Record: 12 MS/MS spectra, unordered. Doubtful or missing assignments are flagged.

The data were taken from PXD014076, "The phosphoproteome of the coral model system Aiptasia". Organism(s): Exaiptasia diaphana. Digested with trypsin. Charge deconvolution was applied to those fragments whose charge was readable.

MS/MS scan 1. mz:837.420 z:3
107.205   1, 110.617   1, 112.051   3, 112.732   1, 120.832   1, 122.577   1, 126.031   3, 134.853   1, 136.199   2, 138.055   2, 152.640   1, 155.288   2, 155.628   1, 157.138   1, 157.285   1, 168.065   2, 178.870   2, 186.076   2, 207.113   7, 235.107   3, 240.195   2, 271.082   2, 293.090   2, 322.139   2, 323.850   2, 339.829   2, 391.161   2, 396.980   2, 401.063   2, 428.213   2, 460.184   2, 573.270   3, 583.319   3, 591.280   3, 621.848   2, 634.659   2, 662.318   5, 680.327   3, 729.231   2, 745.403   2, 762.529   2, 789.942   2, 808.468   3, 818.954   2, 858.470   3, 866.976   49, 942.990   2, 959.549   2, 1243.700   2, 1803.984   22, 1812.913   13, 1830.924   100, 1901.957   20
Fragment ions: y5 = 583.319 | y7 +PK = 808.468 | y11(2+) = 621.848 | y17 = 1830.924 | y18 +A = 1901.957 | b2 +SF = 235.107 | b3 +S = 322.139 | b7 = 680.327 | y15-H3PO4(2+) = 789.942 | y17-H2O = 1812.913 | y17-H3PO4(2+) = 866.976 | y18-H3PO4 = 1803.984 | b4-H2O = 391.161 | b6-H2O = 591.280 | b7-H2O = 662.318 | a2 = 207.113
Top hit: SFSSSLAPGGPIS(ph)PLHSPKPNQPK
Confidence: leaning, 75%
Runners-up: SFSSSLAPGGPISPLHS(ph)PKPNQPK (doubtful, 15%)
Localization is not certain.

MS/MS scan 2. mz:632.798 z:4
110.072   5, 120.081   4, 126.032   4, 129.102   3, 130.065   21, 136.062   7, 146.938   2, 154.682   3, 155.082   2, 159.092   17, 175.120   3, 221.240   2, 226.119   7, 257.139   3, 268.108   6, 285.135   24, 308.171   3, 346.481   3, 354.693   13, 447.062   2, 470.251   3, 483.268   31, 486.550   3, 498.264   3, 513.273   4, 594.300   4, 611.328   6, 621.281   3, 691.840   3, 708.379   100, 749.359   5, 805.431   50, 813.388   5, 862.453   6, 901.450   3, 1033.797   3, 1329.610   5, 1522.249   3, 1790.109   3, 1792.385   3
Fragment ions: y1 +R = 175.120 | y5 = 483.268 | y6 +Q = 611.328 | y7 +P = 708.379 | y7(2+) = 354.693 | y8 +P = 805.431 | y9 +G = 862.453 | b2 +FH = 285.135 | b4 +KG = 470.251 | y6-NH3 = 594.300 | b8-H3PO4 = 901.450 | b12-H3PO4(2+) = 691.840 | b14-H3PO4(2+) = 813.388 | a2 = 257.139 | int GP = 155.082 | int PQ = 226.119 | Imm-H = 110.072 | Imm-F = 120.081 | Imm-W = 159.092
Top hit: FHKGPQHS(ph)PQQQWGPPQGGPPR
Confidence: fairly confident, 90%
Runners-up: none in contention
Molecular formula: C110H159N36O32P
Calculated monoisotopic mass: 2527.1659 Da
Explained intensity: 76%

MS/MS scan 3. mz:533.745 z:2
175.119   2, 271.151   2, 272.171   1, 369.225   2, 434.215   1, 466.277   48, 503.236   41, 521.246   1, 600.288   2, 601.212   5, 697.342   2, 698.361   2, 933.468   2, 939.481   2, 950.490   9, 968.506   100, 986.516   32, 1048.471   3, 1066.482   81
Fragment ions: y1 +R = 175.119 | y2 +P = 272.171 | y3 +P = 369.225 | y4 +P = 466.277 | b3 +GGR = 271.151 | b4 +Y = 434.215 | b5 +S(ph) = 601.212 | y6-H3PO4 = 698.361 | b5-H3PO4 = 503.236 | b6-H3PO4 = 600.288 | b7-H3PO4 = 697.342 | precursor = 1066.482
Top hit: GGRYS(ph)PPPR
Confidence: confident, 99%
Runners-up: none in contention
Molecular formula: C43H68N15O15P
Calculated monoisotopic mass: 1065.4757 Da
Explained intensity: 56%

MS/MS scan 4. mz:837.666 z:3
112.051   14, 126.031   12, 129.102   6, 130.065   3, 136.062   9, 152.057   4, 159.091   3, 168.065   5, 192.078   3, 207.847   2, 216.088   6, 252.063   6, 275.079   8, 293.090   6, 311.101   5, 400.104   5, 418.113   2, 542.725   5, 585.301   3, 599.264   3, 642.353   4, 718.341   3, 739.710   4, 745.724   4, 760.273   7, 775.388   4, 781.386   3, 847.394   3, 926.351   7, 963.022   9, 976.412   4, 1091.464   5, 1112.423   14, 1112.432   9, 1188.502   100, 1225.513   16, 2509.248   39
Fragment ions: y6 = 718.341 | y7 +E = 847.394 | y8 +E = 976.412 | y9 +D = 1091.464 | y10 +P = 1188.502 | b6 = 760.273 | y1-H2O = 129.102 | b8-H3PO4 = 926.351 | b9-H3PO4 = 1112.432 | b10-H3PO4 = 1225.513 | Imm-W = 159.091
Top hit: EREDDDPS(ph)WIPDEEEQQEGK
Confidence: fairly confident, 90%
Runners-up: none in contention
Molecular formula: C100H148N27O47P
Calculated monoisotopic mass: 2509.9759 Da
Explained intensity: 47%

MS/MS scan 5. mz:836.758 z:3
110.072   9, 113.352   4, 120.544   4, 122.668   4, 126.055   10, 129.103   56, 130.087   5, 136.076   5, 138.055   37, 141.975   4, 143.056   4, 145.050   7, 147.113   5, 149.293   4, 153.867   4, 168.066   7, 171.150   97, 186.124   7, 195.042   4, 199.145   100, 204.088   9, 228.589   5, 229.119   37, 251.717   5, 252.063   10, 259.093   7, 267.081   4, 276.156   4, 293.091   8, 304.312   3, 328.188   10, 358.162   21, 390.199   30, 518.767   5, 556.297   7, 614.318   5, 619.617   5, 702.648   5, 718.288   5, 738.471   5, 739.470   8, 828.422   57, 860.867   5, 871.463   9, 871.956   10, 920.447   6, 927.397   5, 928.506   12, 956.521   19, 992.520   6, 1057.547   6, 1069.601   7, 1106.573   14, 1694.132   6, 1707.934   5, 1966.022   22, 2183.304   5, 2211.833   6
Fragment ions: y1 +K = 147.113 | y2 +E = 276.156 | y3 +N = 390.199 | y15(2+) = 920.447 | b2 +VV = 199.145 | b5 +VEE = 556.297 | y1-H2O = 129.103 | y1-NH3 = 130.087 | y5-NH3 = 614.318 | y7-H3PO4 = 828.422 | y8-H3PO4 = 956.521 | y9-H3PO4 = 1069.601 | y15-H3PO4(2+) = 871.463 | y17-H3PO4(2+) = 992.520 | y19-H3PO4(2+) = 1106.573 | a2 = 171.150 | int GK = 186.124 | int VE = 229.119 | int EE = 259.093 | int VVE = 328.188 | int VEE = 358.162
Top hit: VVVEEIGKETEQIKS(ph)QQLNEK
Confidence: confident, 99%
Runners-up: none in contention
Molecular formula: C104H179N28O41P
Calculated monoisotopic mass: 2507.2520 Da
Explained intensity: 65%

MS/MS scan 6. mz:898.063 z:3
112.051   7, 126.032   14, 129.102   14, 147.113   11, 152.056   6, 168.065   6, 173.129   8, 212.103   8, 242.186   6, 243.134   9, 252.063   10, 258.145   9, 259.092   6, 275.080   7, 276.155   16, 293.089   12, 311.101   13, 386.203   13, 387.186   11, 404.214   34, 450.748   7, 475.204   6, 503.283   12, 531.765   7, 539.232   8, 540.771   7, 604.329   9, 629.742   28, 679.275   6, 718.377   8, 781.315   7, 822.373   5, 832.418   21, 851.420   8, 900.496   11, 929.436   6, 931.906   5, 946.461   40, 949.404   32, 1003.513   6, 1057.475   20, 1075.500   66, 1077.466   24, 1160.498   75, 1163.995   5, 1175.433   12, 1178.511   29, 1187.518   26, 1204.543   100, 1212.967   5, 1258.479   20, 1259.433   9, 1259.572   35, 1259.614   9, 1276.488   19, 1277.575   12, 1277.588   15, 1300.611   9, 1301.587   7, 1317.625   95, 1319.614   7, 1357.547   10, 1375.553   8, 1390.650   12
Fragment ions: y1 +K = 147.113 | y2 +E = 276.155 | y3 +Q = 404.214 | y4 +V = 503.283 | y5 +T = 604.329 | y6 +N = 718.377 | y7 +N = 832.418 | y8 +N = 946.461 | y9 +E = 1075.500 | y10 +E = 1204.543 | y11 +I = 1317.625 | b2 +KI = 242.186 | b6 = 781.315 | b9 +S(ph)VQ = 1175.433 | b10 +T = 1276.488 | b11 +V = 1375.553 | y1-H2O = 129.102 | y2-H2O = 258.145 | y3-H2O = 386.203 | y3-NH3 = 387.186 | y8-NH3 = 929.436 | y10-NH3 = 1187.518 | y11-NH3 = 1300.611 | b8-H3PO4 = 949.404 | b8-H3PO4(2+) = 475.204 | b9-H3PO4 = 1077.466 | b9-H3PO4(2+) = 539.232 | b10-H3PO4 = 1178.511 | b10-H2O = 1258.479 | b10-H2O(2+) = 629.742 | b11-H3PO4 = 1277.575 | b11-H2O = 1357.547 | b11-H2O(2+) = 679.275 | b12-H3PO4 = 1390.650 | int IE = 243.134 | int EE = 259.092
Top hit: KIS(ph)QEDS(ph)VQTVIEENNNTVQEK
Confidence: confident, 99%
Runners-up: none in contention
Molecular formula: C104H176N30O49P2
Calculated monoisotopic mass: 2691.1678 Da
Explained intensity: 69%

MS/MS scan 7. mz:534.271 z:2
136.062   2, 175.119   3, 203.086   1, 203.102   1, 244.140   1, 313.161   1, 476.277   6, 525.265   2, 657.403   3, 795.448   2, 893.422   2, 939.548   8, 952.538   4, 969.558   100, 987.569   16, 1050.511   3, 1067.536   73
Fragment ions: y1 +R = 175.119 | y5 = 657.403 | b2 +RS = 244.140 | b7 = 893.422 | b3-H3PO4 = 313.161 | b7-H3PO4 = 795.448 | precursor-H2O(2+) = 525.265 | precursor = 1067.536
Top hit: RSS(ph)QQLLR
Confidence: fairly confident, 85%
Runners-up: none in contention
Molecular formula: C40H75N16O16P
Calculated monoisotopic mass: 1066.5285 Da
Explained intensity: 38%

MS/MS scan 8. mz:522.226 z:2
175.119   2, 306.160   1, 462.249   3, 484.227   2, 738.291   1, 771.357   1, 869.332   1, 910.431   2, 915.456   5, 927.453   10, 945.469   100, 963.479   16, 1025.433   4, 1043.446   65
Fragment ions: y1 +R = 175.119 | y2 +M = 306.160 | y4 +GV = 462.249 | b8 = 738.291 | b9 +M = 869.332 | b6-H3PO4 = 484.227 | b9-H3PO4 = 771.357 | precursor = 1043.446
Top hit: GGGRSS(ph)GVMR
Confidence: tentative, 50%
Runners-up: GGGRS(ph)SGVMR (tentative, 40%)
Localization is not certain.

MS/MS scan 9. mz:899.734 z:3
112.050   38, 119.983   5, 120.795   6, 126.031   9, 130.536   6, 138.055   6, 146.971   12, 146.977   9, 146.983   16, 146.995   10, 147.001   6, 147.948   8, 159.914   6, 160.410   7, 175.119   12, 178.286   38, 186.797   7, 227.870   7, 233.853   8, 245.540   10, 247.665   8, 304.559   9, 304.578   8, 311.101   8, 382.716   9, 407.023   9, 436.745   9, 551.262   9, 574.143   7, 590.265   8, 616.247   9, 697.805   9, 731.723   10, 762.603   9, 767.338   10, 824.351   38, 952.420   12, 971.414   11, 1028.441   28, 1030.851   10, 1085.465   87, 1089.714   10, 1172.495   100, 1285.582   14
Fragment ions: y1 +R = 175.119 | y4 +NFD = 551.262 | y6 +SE = 767.338 | y7 +G = 824.351 | y8 +F = 971.414 | y9 +G = 1028.441 | y10 +G = 1085.465 | y11 +S = 1172.495 | y12 +L = 1285.582 | b8 = 952.420 | b11-H2O(2+) = 590.265 | b14-H2O(2+) = 697.805
Top hit: RNSLS(ph)SLNTGSGSALSGGFGSENFDR
Confidence: doubtful, 30%
Runners-up: RNSLSS(ph)LNTGSGSALSGGFGSENFDR (doubtful, 30%); RNS(ph)LSSLNTGSGSALSGGFGSENFDR (doubtful, 25%)
Localization is not certain.

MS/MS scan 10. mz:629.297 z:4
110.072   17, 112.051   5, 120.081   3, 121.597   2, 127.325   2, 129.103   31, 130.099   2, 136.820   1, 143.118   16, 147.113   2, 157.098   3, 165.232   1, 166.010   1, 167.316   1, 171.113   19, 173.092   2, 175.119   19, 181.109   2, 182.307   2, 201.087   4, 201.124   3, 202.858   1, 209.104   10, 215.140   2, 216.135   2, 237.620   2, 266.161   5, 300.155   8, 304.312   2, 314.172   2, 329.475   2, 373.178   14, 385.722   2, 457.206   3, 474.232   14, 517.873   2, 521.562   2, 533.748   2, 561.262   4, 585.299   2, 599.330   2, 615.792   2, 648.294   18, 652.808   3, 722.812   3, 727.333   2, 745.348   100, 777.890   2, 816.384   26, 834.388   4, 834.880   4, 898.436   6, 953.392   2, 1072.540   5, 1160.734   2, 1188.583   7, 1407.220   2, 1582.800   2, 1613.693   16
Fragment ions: y1 +R = 175.119 | y4 +PSD = 474.232 | y4(2+) = 237.620 | y5 +S = 561.262 | y6 +S = 648.294 | y7 +P = 745.348 | y7(2+) = 373.178 | y8 +A = 816.384 | y13(2+) = 652.808 | b2 +VA = 171.113 | b3 +E = 300.155 | y4-NH3 = 457.206 | y7-H2O = 727.333 | y16-H3PO4(2+) = 834.388 | y17-H3PO4(2+) = 898.436 | a2 = 143.118 | int AE-CO = 173.092 | int AH-CO = 181.109 | int AE = 201.087 | int AH = 209.104 | int SK = 216.135 | int HK = 266.161 | int AEI = 314.172 | Imm-H = 110.072 | Imm-F = 120.081
Top hit: VAEIAHKFS(ph)FSEGSKAPSSPSDR
Confidence: fairly confident, 85%
Runners-up: VAEIAHKFSFS(ph)EGSKAPSSPSDR (doubtful, 10%); VAEIAHKFSFSEGS(ph)KAPSSPSDR (doubtful, 5%)
Localization is not certain.
Molecular formula: C106H165N30O39P
Calculated monoisotopic mass: 2513.1588 Da
Explained intensity: 72%

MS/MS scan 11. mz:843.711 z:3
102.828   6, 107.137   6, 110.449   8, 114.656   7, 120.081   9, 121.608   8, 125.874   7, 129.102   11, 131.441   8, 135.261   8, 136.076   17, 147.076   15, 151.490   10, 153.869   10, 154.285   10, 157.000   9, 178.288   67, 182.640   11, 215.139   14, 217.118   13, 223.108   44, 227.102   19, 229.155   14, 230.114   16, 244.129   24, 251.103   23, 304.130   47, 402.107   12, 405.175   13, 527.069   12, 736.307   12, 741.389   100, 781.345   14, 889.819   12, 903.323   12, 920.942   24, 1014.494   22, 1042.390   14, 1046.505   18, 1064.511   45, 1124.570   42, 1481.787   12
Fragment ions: y10 = 1124.570 | y13 +PFI = 1481.787 | y13(2+) = 741.389 | y16(2+) +EDD = 920.942 | y19(2+) +TSV = 1064.511 | b3 +S(ph)YA = 402.107 | y1-H2O = 129.102 | y2-NH3 = 244.129 | b3-H3PO4 = 304.130 | b4-H3PO4 = 405.175 | Imm-F = 120.081 | Imm-Y = 136.076
Top hit: S(ph)YATSVEDDPFIDAHIANELNK
Confidence: tentative, 60%
Runners-up: none in contention

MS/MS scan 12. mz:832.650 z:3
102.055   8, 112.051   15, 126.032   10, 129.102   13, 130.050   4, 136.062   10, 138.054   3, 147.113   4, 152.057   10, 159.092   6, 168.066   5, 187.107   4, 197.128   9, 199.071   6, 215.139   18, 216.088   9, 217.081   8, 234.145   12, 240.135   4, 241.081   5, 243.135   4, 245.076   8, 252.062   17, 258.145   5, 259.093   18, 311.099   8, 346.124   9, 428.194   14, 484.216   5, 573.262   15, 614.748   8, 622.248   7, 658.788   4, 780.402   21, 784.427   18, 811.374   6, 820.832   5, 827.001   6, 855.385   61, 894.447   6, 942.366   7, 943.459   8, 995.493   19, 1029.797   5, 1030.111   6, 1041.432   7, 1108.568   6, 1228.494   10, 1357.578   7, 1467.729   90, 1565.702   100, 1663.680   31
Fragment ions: y1 +K = 147.113 | y2 +S = 234.145 | y7 = 855.385 | y7(2+) = 428.194 | y10 +DEE = 1228.494 | y10(2+) = 614.748 | b2 +KE = 258.145 | y1-H2O = 129.102 | b2-H2O = 240.135 | b8-H3PO4 = 942.366 | b9-H3PO4 = 1041.432 | b14-H3PO4(2+) = 820.832 | Imm-E = 102.055
Top hit: KES(ph)FSVS(ph)DVEDEEPEHEESK
Confidence: tentative, 50%
Runners-up: KESFS(ph)VS(ph)DVEDEEPEHEESK (doubtful, 35%)
Localization is not certain.